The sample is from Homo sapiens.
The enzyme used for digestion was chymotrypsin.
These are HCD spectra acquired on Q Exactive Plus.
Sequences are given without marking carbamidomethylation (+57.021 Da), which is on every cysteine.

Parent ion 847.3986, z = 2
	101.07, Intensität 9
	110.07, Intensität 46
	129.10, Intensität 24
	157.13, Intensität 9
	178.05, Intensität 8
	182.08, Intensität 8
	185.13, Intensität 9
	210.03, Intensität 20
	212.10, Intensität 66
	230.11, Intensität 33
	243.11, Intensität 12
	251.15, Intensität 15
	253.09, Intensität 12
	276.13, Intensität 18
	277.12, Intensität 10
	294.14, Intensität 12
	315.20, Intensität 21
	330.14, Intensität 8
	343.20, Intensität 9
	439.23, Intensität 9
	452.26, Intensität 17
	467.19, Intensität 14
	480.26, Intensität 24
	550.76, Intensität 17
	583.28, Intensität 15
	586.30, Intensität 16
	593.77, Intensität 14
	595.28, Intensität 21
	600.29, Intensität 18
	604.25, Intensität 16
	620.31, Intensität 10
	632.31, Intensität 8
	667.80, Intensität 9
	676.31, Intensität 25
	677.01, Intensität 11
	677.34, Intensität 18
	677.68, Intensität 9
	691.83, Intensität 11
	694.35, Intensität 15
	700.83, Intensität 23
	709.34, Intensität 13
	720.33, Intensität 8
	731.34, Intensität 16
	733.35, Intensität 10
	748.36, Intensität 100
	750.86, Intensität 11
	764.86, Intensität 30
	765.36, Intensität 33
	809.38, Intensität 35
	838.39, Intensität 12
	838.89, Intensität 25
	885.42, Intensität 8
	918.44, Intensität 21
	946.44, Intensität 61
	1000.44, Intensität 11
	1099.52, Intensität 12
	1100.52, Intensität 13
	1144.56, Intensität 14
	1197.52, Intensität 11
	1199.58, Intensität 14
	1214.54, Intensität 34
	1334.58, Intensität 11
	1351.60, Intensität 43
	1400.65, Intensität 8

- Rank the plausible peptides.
  ASAIHDVDHPGVSNQF (near certain, 99%)

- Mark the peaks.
  Q immonium = 101.07 | H immonium = 110.07 | AI-CO internal = 157.13 | AI internal = 185.13 | b3-H2O = 212.10 | b3 = 230.11 | NQ internal = 243.11 | IH internal = 251.15 | HD internal = 253.09 | y2-H2O = 276.13 | y2-NH3 = 277.12 | y2 = 294.14 | a4 = 315.20 | SNQ internal = 330.14 | b4 = 343.20 | a5 = 452.26 | HDVD internal = 467.19 | b5 = 480.26 | b11 2+ = 550.76 | PGVSNQ internal = 583.28 | b6 = 595.28 | b12 2+ = 600.29 | y12-NH3 2+ = 667.80 | y12 2+ = 676.31 | b14-H2O 2+ = 691.83 | b7 = 694.35 | b14 2+ = 700.83 | y7-NH3 = 731.34 | y7 = 748.36 | b15 2+ = 764.86 | b15 2+ isotope = 765.36 | b8 = 809.38 | p-H2O 2+ = 838.39 | p-NH3 2+ = 838.89 | y8 = 885.42 | a9 = 918.44 | b9 = 946.44 | y9 = 1000.44 | y10 = 1099.52 | b11 = 1100.52 | y11-NH3 = 1197.52 | b12 = 1199.58 | y11 = 1214.54 | y12-NH3 = 1334.58 | y12 = 1351.60 | b14 = 1400.65